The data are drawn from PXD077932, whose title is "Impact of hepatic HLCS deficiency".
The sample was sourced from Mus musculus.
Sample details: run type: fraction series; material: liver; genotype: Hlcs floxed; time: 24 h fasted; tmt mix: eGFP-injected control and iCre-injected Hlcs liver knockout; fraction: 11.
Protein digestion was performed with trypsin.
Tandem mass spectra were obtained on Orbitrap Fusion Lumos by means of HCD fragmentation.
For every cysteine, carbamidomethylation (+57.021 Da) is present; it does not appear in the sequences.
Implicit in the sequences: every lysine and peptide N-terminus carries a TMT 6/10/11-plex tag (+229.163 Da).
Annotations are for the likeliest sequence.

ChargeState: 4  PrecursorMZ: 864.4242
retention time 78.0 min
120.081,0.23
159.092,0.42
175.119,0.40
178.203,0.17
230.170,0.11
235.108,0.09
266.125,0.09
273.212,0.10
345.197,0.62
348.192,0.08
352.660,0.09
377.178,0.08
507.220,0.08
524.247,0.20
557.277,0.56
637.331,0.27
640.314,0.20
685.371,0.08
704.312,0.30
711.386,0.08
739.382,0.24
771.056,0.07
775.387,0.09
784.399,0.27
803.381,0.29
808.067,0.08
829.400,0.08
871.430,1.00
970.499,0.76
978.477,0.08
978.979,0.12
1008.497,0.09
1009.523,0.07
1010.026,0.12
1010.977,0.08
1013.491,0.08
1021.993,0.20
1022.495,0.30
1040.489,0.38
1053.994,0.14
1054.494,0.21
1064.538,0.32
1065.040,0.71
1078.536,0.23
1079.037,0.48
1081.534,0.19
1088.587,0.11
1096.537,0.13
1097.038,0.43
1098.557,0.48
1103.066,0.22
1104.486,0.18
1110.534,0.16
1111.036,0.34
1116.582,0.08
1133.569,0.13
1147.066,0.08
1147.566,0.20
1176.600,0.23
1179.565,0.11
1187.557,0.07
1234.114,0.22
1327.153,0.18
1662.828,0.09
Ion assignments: Imm-F = 120.081 | Imm-W = 159.092 | y1+ = 175.119 | whole tag = 230.170 | internal-SF = 235.108 | internal-HQ = 266.125 | b1+ = 345.197 | internal-SFL = 348.192 | y3+ = 377.178 | y4-NH3+ = 507.220 | y4+ = 524.247 | b3+ = 557.277 | y5+ = 637.331 | b4-CH4SO+ = 640.314 | b4+ = 704.312 | b5-CH4SO+ = 739.382 | a5+ = 775.387 | y6+ = 784.399 | b5+ = 803.381 | y7+ = 871.430 | y8+ = 970.499 | y17++ = 1009.523 | y17++ iso1 = 1010.026 | b7-CH4SO+ = 1040.489 | b15++ = 1053.994 | b15++ iso1 = 1054.494 | y9-NH3+ = 1081.534 | y9+ = 1098.557 | b7+ = 1104.486 | b16++ = 1110.534 | b16++ iso1 = 1111.036 | b8-CH4SO+ = 1187.557
Rank 1: DPDM(ox)VWDFWSLRPESLHQVSFLFSDR
Probability correct: 0.99
Modifications: oxidation on M4
Error: +0.6 ppm
Precursor neutral mass: 3453.668 Da
Stretches of unproven order: P2-D3, W6-D7, F8-W9, S10-S15, S24-D25